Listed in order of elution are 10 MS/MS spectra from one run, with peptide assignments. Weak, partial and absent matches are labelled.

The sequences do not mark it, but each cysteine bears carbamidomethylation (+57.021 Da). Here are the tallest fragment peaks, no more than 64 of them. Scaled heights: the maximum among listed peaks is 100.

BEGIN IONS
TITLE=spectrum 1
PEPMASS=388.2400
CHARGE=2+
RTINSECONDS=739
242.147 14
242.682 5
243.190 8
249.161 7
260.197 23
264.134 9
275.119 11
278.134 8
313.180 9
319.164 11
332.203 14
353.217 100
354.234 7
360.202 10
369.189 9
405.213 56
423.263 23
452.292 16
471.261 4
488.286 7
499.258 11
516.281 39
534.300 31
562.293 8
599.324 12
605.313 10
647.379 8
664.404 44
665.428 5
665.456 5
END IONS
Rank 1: none found

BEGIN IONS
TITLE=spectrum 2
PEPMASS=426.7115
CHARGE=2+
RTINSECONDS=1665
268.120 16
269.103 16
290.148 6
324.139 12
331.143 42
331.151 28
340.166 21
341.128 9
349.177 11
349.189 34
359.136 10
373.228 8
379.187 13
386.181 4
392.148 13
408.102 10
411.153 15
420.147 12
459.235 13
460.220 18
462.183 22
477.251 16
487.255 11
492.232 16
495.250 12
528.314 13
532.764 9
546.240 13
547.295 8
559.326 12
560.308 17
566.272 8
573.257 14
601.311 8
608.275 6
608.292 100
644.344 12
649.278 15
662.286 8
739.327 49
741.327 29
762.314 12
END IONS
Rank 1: IMMQAMK
Conf.: strong
Formula: C35H65N9O9S3
Calculated monoisotopic mass: 851.4067 Da
Bonds covered: 4 of 6
Peak annotations: y5 (608.292) | y6 (739.327) | int. MQA (331.143) | y3 (349.189) | int. MMQA (462.183) | y4-NH3 (460.220) | y4 (477.251) | y4-H2O (459.235)

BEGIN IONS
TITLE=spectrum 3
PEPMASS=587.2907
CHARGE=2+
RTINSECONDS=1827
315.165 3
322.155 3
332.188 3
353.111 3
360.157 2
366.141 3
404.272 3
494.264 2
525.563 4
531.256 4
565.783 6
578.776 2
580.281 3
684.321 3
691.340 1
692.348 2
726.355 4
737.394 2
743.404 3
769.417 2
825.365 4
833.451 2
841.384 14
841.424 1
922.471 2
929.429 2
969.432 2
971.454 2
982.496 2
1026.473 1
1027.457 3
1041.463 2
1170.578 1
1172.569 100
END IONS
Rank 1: unknown

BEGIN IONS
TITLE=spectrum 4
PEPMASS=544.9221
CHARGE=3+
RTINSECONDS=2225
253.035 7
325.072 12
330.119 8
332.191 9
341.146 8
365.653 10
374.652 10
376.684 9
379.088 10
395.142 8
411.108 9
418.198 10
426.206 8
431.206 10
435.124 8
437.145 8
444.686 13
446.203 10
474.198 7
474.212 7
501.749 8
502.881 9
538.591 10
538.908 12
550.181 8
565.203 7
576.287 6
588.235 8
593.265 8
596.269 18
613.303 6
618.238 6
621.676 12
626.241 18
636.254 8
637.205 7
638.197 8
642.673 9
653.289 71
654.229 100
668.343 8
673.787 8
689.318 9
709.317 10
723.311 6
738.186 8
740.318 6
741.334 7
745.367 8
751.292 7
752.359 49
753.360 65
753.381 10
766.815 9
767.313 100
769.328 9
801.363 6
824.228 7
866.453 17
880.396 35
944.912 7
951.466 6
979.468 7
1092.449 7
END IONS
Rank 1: no confident match

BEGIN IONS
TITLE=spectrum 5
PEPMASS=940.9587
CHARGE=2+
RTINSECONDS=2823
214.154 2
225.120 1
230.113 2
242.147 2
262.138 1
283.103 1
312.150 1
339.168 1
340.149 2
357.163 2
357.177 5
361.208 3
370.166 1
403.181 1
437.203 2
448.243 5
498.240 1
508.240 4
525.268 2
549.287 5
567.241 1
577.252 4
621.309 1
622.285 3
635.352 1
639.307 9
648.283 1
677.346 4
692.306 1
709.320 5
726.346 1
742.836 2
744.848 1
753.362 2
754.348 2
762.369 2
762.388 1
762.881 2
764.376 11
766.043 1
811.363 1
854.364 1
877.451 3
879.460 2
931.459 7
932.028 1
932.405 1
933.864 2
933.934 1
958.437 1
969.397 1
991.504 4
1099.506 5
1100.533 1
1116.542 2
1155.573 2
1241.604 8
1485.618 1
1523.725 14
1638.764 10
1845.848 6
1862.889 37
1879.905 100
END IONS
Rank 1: QLDPANSYNLSQTSVDK as its M+1 isotope
Conf.: strong
Formula: C79H126N22O31
Calculated monoisotopic mass: 1878.8959 Da
Bonds covered: 13 of 16
Peak annotations: parent (1879.905) | y14 (1523.725) | y7 (764.376) | y15 (1638.764) | b6 (639.307) | y11 (1241.604) | parent-H2O^2+ (931.459) | y4 (448.243) | b3 (357.177) | b7-NH3 (709.320) | y5 (549.287) | b10-NH3 (1099.506) | b5-NH3 (508.240) | y9 (991.504) | y6 (677.346) | b6-NH3 (622.285) | y8 (877.451) | y3 (361.208) | b5 (525.268) | y14^2+ (762.369) | b3-NH3 (340.149) | y14-H2O^2+ (753.362) | b10 (1116.542) | b2 (242.147) | b4-NH3 (437.203) | int. QT (230.113) | a2 (214.154) | b7 (726.346) | b3-H2O (339.168) | y15-NH3^2+ (811.363) | int. TSVD (403.181) | b2-NH3 (225.120) | y2 (262.138) | y11^2+ (621.309)

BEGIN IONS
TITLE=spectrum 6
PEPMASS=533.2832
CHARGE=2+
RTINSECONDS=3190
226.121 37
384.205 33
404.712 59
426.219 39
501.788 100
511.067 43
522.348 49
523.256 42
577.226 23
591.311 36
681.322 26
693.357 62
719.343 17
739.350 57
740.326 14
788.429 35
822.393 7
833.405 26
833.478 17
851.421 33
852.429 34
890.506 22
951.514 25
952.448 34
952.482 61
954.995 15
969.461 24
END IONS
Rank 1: unknown

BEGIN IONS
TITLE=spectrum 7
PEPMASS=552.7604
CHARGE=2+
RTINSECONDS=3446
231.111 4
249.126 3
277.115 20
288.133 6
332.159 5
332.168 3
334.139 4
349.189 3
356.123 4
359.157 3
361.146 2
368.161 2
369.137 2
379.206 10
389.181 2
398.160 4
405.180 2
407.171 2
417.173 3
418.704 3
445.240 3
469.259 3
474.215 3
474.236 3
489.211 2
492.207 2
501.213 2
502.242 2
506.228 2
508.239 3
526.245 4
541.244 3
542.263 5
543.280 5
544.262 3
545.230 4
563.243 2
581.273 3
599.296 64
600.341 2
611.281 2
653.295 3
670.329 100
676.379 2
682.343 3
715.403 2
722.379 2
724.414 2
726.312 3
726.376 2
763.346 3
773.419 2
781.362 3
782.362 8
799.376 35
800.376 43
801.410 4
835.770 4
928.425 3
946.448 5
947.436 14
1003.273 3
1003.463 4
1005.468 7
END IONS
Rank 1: no peptide assigned

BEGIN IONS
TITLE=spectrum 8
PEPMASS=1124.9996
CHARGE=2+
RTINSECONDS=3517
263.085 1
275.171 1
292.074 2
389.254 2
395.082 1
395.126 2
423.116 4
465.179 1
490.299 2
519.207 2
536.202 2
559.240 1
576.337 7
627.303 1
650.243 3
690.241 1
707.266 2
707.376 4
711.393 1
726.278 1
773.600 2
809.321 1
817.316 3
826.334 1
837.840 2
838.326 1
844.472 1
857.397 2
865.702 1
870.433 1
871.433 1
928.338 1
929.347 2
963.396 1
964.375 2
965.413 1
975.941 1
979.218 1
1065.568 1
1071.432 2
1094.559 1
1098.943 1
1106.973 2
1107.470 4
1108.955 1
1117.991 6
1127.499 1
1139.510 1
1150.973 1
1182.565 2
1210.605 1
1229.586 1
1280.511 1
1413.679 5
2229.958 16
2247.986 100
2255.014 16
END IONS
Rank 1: no confident match
Seems to contain ions of: MMCLNGQQGEQTYMSTLQK [z=2] - y2 (275.171) | b3 (423.116) | b4 (536.202) | y5 (576.337) | b5 (650.243) | b6 (707.266) | y6 (707.376) | y7 (870.433)

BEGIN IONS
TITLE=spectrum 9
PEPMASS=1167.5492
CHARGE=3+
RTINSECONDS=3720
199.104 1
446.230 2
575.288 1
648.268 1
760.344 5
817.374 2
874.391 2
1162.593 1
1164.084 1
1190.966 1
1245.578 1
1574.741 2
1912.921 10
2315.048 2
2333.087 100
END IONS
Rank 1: unknown

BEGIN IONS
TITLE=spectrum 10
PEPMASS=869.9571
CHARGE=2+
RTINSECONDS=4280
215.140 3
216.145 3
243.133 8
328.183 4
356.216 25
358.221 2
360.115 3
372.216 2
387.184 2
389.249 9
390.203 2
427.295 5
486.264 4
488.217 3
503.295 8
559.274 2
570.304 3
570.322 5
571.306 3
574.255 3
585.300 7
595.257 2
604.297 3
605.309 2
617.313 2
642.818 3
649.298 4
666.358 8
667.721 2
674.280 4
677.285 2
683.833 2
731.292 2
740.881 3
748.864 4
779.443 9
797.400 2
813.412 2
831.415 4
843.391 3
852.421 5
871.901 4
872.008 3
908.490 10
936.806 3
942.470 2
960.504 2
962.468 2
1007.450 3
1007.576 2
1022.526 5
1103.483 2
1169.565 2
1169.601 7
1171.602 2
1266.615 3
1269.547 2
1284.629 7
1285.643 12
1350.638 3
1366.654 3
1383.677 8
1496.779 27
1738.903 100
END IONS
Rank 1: none found

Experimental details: The sample was obtained from Flavobacterium johnsoniae. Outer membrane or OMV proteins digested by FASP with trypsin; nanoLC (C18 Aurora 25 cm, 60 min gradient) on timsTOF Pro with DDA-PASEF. The sample: medium: CYE medium. Protease used: trypsin. Tandem mass spectra were obtained on timsTOF Pro.